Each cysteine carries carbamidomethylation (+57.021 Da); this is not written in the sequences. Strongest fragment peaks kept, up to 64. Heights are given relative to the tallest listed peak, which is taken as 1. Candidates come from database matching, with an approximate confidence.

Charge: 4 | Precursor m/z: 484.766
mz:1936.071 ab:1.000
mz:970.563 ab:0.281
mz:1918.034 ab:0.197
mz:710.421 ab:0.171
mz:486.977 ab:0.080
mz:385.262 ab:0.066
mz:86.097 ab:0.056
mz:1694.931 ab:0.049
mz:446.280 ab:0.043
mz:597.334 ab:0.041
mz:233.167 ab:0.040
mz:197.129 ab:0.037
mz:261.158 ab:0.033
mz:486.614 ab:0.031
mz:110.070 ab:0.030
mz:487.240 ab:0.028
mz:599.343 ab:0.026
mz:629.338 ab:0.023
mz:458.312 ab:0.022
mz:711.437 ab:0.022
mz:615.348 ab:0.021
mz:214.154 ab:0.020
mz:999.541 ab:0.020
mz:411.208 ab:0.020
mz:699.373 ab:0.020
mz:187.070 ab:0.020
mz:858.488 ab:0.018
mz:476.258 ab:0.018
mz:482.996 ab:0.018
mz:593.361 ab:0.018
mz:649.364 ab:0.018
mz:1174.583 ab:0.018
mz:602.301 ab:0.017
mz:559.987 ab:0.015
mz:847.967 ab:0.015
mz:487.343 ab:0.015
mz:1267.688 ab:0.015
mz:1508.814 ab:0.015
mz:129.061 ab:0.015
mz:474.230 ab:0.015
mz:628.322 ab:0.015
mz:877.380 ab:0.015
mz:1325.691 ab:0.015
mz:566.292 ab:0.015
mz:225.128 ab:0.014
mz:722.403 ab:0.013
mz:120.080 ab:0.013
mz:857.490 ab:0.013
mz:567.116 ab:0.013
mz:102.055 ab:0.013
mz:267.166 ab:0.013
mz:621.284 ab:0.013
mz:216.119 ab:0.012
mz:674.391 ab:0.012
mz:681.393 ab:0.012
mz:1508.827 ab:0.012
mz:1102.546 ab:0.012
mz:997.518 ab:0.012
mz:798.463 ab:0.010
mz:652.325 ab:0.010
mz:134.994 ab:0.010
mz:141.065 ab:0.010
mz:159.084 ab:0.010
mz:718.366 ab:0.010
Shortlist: {"QLGEELLRQFEAHPLR": "probable"}
Theoretical neutral mass: 1935.0326 Da
Species: Pseudomonas fluorescens
Precursor neutral mass: 1935.035 Da
Order not fixed by the main ion series: Q1-L2, G3-F10, A12-H13, P14-R16
Interpreted peaks: 86.10 -> imm. L/I | 102.06 -> imm. E | 110.07 -> imm. H | 120.08 -> imm. F | 214.15 -> a2 | 225.13 -> b2-17 | 385.26 -> y3 | 593.36 -> y5 | 681.39 -> y11-18(2+) | 699.37 -> b12-17(2+) | 722.40 -> y6 | 847.97 -> y14(2+) | 1325.69 -> b11-18 | 1694.93 -> y14 | 1936.07 -> parent

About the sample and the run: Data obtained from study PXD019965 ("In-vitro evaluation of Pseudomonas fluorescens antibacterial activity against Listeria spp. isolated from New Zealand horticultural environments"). Sample source (organism): Pseudomonas fluorescens. Protease: trypsin. Recorded on TripleTOF 6600.